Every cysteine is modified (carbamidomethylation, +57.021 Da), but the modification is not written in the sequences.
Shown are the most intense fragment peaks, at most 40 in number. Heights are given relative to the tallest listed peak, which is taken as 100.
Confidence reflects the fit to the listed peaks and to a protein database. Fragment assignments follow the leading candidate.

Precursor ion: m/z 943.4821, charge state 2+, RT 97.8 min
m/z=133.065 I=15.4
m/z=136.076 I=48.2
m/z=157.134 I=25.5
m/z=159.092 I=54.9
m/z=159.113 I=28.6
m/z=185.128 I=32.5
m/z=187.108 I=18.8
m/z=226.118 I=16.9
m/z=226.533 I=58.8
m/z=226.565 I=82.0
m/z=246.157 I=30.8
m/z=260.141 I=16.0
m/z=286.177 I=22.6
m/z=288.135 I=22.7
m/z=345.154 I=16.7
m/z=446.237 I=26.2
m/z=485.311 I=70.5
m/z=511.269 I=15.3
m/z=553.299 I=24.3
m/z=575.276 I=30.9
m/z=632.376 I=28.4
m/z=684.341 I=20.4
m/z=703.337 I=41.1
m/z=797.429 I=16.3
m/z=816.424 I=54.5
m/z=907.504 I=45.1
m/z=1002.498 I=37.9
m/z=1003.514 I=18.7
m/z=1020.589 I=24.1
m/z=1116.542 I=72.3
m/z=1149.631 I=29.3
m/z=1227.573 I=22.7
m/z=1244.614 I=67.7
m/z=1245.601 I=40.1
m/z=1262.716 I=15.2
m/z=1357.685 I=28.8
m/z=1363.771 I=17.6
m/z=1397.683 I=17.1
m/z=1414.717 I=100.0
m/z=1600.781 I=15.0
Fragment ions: 246.16 y2 +AR | 446.24 y4 +AE | 575.28 y5 +E | 703.34 y6 +Q | 816.42 y7 +L | 1002.50 y8 +W | 1116.54 y9 +N | 1244.61 y10 +Q | 1357.69 y11 +L | 1414.72 y12 +G | 1600.78 y13 +W | 185.13 b2 +AL | 286.18 b3 +T | 1227.57 y10-17 | 1397.68 y12-17 | 511.27 b5-18 | 157.13 a2 | 260.14 int TW-28 | 288.14 int TW | 345.15 int TWG | 159.09 imm W
Matches: {"ALTWGLQNWLQEAEAR": "secure"}
Formula: C85H128N24O25
Error: +0.7 ppm
Cleavages seen: 12 of 15
Protein match: Chitin-binding type-3 domain-containing protein (FOMPIDRAFT_159093, S8EQV6)
Position in protein: 165-180
Order not fixed by the main ion series: A1-L2, A13-E14, A15-R16
Apparently also in the isolation window: SVYSSTLEIFQFPQIK (2+, m/z 944.00): 187.11 b2 | 485.31 y4 | 632.38 y5 | 907.50 y7 | 1020.59 y8 | 1149.63 y9 | 1262.72 y10

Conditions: Sampled organism(s): Fomitopsis pinicola. The digesting enzyme was trypsin. Measurements were performed with Orbitrap Exploris 480 as the instrument.